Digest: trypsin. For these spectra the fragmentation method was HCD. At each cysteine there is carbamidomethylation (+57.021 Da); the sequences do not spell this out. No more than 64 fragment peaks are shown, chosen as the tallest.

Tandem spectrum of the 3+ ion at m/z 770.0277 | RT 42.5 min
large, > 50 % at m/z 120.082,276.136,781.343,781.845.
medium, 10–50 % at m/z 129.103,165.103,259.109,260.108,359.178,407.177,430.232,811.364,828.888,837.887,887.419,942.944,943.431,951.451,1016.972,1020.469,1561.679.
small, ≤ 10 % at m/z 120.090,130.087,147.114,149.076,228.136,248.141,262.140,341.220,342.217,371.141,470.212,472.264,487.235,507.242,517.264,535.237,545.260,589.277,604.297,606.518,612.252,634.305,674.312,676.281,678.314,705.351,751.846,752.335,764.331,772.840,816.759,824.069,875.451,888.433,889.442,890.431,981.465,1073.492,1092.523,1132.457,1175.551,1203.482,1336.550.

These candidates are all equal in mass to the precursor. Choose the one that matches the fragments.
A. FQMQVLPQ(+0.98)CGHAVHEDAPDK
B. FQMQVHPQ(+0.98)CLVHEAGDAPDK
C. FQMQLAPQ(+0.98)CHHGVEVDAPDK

Candidate A: FQMQVLPQ(+0.98)CGHAVHEDAPDK. The counts of b and y ions that match are 17 for A, 13 for B and 10 for C.

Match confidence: 99%
Peak identities:
- y1, 147.114
- y2, 262.140
- y4, 430.232
- y5, 545.260
- y7, 811.364
- y9, 981.465
- y11, 1175.551
- y14, 1561.679
- y14 2+, 781.343
- y15 2+, 837.887
- y16 2+, 887.419
- y17 2+, 951.451
- y18 2+, 1016.972
- y18 3+, 678.314
- b2, 276.136
- b3, 407.177
- b4, 535.237
- b5, 634.305
- y1-H2O, 129.103
- y1-NH3, 130.087
- y15-H2O 2+, 828.888
- y17-NH3 2+, 942.944
- b2-NH3, 259.109
- a2, 248.141
- a4, 507.242
- QV internal, 228.136
- QM internal, 260.108
- QVL internal, 341.220
- MQV internal, 359.178
- MQVL internal, 472.264
- QMQV internal, 487.235
- F immonium, 120.082
- y14 2+ isotope, 781.845